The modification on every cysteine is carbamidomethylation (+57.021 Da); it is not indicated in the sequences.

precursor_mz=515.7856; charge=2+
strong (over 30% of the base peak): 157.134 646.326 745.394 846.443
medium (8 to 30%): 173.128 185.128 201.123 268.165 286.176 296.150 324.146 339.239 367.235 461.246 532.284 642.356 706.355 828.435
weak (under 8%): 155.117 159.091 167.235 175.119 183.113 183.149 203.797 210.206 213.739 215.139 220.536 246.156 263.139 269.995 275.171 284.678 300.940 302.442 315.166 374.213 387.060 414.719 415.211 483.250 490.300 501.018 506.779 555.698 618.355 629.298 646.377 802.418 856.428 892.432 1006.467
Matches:
1. ALTVNASQAR (confident)
Formula: C42H75N15O15; Theoretical neutral mass: 1029.5567 Da; Share of listed intensity explained: 76%; Backbone bonds with an ion: 8 of 9; Neutral mass: 1029.557 Da
Labelled peaks:
* 646.326 = y6
* 846.443 = y8
* 157.134 = a2
* 745.394 = y7
* 185.128 = b2
* 173.128 = internal TV-CO
* 461.246 = y4
* 268.165 = b3-H2O
* 532.284 = y5
* 286.176 = b3
* 201.123 = internal TV
* 367.235 = b4-H2O
* 828.435 = y8-H2O
* 175.119 = y1
* 246.156 = y2
* 629.298 = y6-NH3
* 374.213 = y3
* 183.113 = internal TV-H2O
* 506.779 = prec-H2O^2
* 315.166 = internal TVN
* 215.139 = internal LT
* 414.719 = y8-H2O^2
* 415.211 = y8-NH3^2

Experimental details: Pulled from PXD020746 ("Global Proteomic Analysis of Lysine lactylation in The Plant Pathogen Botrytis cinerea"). Conditions of this sample: organism: Botrytis cinerea; strain: B05.10; material: mycelium; genotype: wild type; medium: YEPD; extract: anti-lactyllysine enriched tryptic peptides. The protease used was trypsin. Fragmentation: HCD; instrument: Q Exactive HF.